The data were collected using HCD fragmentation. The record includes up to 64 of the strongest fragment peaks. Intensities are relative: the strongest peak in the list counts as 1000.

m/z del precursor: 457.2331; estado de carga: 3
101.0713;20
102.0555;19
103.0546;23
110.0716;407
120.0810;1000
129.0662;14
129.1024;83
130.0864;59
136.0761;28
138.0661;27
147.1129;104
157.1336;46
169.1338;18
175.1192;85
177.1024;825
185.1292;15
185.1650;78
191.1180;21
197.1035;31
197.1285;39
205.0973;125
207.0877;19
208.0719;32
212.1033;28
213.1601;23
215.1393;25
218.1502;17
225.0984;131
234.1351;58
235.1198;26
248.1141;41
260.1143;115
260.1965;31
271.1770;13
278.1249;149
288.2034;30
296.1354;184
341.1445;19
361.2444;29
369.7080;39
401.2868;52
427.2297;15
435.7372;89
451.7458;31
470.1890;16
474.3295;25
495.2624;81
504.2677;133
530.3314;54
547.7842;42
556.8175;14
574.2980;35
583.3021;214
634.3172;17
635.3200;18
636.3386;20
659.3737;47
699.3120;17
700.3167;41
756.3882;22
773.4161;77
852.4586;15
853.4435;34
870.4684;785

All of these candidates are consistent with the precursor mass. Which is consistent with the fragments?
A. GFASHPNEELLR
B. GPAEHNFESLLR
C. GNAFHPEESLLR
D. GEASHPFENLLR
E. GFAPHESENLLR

The peptide is GFASHPNEELLR (A).

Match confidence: 99%
Assigned peaks: 175.1192 = y1, 288.2034 = y2, 401.2868 = y3, 530.3314 = y4, 659.3737 = y5, 773.4161 = y6, 870.4684 = y7, 435.7372 = y7 2+, 504.2677 = y8 2+, 547.7842 = y9 2+, 583.3021 = y10 2+, 205.0973 = b2, 271.1770 = y2-NH3, 756.3882 = y6-NH3, 852.4586 = y7-H2O, 853.4435 = y7-NH3, 427.2297 = y7-NH3 2+, 495.2624 = y8-H2O 2+, 574.2980 = y10-H2O 2+, 177.1024 = a2, 197.1035 = internal-SH-CO, 207.0877 = internal-SH-H2O, 212.1033 = internal-PN, 225.0984 = internal-SH, 235.1198 = internal-HP, 278.1249 = internal-ASH-H2O, 296.1354 = internal-ASH, 341.1445 = internal-PNE, 470.1890 = internal-PNEE, 102.0555 = E immonium, 110.0716 = H immonium, 120.0810 = F immonium